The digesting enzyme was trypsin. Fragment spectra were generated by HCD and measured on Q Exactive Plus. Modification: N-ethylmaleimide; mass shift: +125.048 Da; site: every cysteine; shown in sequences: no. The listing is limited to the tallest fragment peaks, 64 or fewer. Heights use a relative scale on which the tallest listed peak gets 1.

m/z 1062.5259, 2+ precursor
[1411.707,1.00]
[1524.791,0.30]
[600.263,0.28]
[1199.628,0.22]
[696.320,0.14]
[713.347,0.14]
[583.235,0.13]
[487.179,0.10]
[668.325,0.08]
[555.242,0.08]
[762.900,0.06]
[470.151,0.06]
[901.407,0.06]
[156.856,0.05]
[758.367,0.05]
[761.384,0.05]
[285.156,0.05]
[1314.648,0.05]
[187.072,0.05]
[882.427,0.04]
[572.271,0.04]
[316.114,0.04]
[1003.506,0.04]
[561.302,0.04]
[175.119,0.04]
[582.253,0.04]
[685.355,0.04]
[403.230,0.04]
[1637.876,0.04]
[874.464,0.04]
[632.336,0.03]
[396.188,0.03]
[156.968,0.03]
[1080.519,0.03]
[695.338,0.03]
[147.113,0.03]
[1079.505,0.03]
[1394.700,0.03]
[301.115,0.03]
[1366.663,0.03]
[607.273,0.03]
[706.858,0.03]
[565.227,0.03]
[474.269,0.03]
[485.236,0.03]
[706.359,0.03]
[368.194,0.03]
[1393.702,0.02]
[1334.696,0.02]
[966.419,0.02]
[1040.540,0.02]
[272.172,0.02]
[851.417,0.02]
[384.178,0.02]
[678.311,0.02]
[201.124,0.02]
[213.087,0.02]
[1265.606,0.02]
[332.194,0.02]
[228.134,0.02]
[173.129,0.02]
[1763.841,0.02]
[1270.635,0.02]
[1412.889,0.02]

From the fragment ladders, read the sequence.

The neutral mass calculated from the precursor m/z 1062.5259 and charge 2+ is 2123.037 Da.

The y series is read from the C-terminus and starts from water plus a proton (19.018):
y1 147.113: +128.095 = K
y3 332.194: +185.081 = perhaps A + N, or G + Q (order unknown)
y4 403.230: +71.036 = A
y5 474.269: +71.039 = A
y6 561.302: +87.033 = S
y7 632.336: +71.034 = A
y8 761.384: +129.048 = E
y9 874.464: +113.080 = L/I
y10 1003.506: +129.042 = E
y12 1199.628: +196.122 = perhaps P + V (order unknown)
y13 1314.648: +115.020 = D
y14 1411.707: +97.059 = P
y15 1524.791: +113.084 = L/I
y16 1637.876: +113.085 = L/I
MH+ - last y ion: 486.17 = unidentified residues

Reading the b ions from the N-terminus, with a proton (1.007) as the start:
b 187.072: +186.065 = perhaps W, or A + D, or E + G (order unknown)
b 316.114: +129.042 = E
b 487.179: +171.065 = perhaps G + N (order unknown)
b 600.263: +113.084 = L/I
b 713.347: +113.084 = L/I

Partial sequence: [gap 186.065]E[gap 171.065]LLPD[gap 196.122]ELEASAA[gap 185.081]K. Mass does not tell L from I, so L stands for either.

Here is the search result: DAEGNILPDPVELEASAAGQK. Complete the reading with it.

- DA: calculated 186.064, observed 186.065
- GN: calculated 171.064, observed 171.065
- PV: calculated 196.121, observed 196.122
- GQ: calculated 185.080, observed 185.081
The peptide's calculated mass is 2123.038 Da.

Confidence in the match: 99%
Peaks accounted for: 147.113 y1; 332.194 y3; 403.230 y4; 474.269 y5; 561.302 y6; 632.336 y7; 761.384 y8; 874.464 y9; 1003.506 y10; 1199.628 y12; 1314.648 y13; 1411.707 y14; 706.359 y14 2+; 1524.791 y15; 762.900 y15 2+; 1637.876 y16; 187.072 b2; 316.114 b3; 487.179 b5; 600.263 b6; 713.347 b7; 1393.702 y14-H2O; 470.151 b5-NH3; 582.253 b6-H2O; 583.235 b6-NH3; 695.338 b7-H2O; 696.320 b7-NH3; 572.271 a6; 685.355 a7; 213.087 PD internal; 228.134 NI internal; 285.156 GNI internal; 301.115 EGN internal; 706.858 y14 2+ 13C; 1394.700 y14-H2O 13C